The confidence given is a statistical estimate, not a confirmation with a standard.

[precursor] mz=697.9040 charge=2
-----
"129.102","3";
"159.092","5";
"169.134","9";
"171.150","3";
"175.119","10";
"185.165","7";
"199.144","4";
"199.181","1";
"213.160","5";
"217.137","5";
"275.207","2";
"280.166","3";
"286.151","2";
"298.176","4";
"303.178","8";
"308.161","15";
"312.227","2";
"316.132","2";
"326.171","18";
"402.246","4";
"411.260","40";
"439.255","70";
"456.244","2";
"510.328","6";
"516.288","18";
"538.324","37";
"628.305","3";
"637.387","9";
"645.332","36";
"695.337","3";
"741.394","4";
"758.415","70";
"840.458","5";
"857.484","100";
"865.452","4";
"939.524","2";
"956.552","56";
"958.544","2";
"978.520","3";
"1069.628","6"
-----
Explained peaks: 171.15 int(VV-CO); 175.12 y1; 185.17 int(IV-CO); 199.14 int(VV); 213.16 int(IV); 286.15 y2-NH3; 298.18 a3; 303.18 y2; 308.16 b3-H2O; 312.23 int(IVV); 326.17 b3; 402.25 y3; 411.26 a4; 439.26 b4; 456.24 int(VLEN); 510.33 a5; 516.29 y4; 538.32 b5; 628.31 y5-NH3; 637.39 b6; 645.33 y5; 741.39 y6-NH3; 758.42 y6; 840.46 y7-NH3; 857.48 y7; 939.52 y8-NH3; 956.55 y8; 1069.63 y9
Best match: [Gln->pyro-Glu]-QTIIVVLENVQR
Posterior probability: 99%
PTMs: cyclisation to pyroglutamate on the N-terminus; Molecular formula: C62H107N17O19; Calculated mass: 1393.7929 Da; Mass error: +0.4 ppm; Intensity explained: 92%; Bonds covered: 9 of 11; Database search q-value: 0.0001; Protein match: Apolipoprotein B-100 (APOB, P04114); Protein's organism: Homo sapiens; Neutral mass: 1393.793 Da

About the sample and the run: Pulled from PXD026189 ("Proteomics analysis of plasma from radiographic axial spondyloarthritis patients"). Derived from Homo sapiens. Recorded for this sample: material: depleted plasma; treatment: adalimumab; clinical group: axial spondyloarthritis, non-responder. The proteins had been digested by trypsin. Measured on Q Exactive HF.